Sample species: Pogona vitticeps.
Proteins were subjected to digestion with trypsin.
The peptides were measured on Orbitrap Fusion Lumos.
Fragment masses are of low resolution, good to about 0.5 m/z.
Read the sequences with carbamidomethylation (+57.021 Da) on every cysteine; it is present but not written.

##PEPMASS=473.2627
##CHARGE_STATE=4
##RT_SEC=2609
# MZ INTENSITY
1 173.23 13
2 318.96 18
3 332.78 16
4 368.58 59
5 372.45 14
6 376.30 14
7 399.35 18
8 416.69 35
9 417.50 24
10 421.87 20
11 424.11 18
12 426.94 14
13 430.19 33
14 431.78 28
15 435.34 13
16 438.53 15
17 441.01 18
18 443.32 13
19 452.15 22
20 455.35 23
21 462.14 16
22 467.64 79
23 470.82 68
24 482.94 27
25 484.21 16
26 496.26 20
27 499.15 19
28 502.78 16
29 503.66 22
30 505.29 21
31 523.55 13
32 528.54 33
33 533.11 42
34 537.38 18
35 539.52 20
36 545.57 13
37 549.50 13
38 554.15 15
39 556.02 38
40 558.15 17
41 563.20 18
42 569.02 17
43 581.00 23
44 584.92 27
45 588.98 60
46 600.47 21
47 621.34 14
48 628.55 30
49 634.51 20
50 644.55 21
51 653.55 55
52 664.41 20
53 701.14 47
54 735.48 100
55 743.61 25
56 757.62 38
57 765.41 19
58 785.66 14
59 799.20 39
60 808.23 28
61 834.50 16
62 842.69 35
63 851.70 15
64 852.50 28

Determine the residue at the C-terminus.
Glycine (G)

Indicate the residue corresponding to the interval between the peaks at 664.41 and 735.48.
Taking the difference yields 71.07, in agreement with alanine (A), residue mass 71.04.

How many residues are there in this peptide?
Residue count: 19.

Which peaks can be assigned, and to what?
m/z 452.15: b4
m/z 664.41: b6
m/z 332.78: b6 2+
m/z 735.48: b7
m/z 368.58: b7 2+
m/z 416.69: b8 2+
m/z 600.47: b12 2+
m/z 701.14: b14 2+
m/z 467.64: b14 3+
m/z 757.62: b15 2+
m/z 808.23: b16 2+
m/z 851.70: b17 2+
m/z 842.69: b17-H2O 2+

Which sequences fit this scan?
TGHRIVAPPGGRSNITSLG - firm

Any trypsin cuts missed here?
2, located after R4 and R12.

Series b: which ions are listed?
b4, b6, b7, b8, b12, b14, b15, b16 and b17.